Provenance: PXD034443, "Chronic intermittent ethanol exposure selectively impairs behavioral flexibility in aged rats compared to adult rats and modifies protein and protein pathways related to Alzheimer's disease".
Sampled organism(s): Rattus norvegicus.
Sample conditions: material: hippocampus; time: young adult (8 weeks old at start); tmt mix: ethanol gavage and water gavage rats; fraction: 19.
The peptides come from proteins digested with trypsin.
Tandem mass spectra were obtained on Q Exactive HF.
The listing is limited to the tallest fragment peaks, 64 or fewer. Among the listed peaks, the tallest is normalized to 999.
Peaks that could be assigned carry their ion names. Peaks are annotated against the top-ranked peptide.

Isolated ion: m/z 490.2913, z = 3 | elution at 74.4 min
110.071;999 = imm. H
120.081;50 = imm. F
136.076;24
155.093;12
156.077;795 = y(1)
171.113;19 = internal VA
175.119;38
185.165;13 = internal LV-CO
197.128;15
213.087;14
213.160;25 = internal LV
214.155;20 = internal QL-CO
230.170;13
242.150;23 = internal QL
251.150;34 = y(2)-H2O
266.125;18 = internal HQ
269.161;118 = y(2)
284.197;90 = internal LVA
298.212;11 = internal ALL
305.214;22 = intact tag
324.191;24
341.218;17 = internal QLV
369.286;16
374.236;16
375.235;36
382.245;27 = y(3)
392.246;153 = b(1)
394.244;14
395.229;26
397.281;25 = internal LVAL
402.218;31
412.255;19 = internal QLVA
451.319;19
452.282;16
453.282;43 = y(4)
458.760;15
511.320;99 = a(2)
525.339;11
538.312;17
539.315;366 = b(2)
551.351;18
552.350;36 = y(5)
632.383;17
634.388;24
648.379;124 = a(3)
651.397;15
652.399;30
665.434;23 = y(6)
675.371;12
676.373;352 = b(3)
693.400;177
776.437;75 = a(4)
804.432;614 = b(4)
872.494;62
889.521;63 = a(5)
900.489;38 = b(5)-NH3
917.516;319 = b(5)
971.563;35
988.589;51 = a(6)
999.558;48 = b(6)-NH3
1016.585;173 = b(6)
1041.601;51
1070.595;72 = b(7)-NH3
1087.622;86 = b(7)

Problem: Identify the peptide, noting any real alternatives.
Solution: [+304.2071]-SFHQLVALLH - high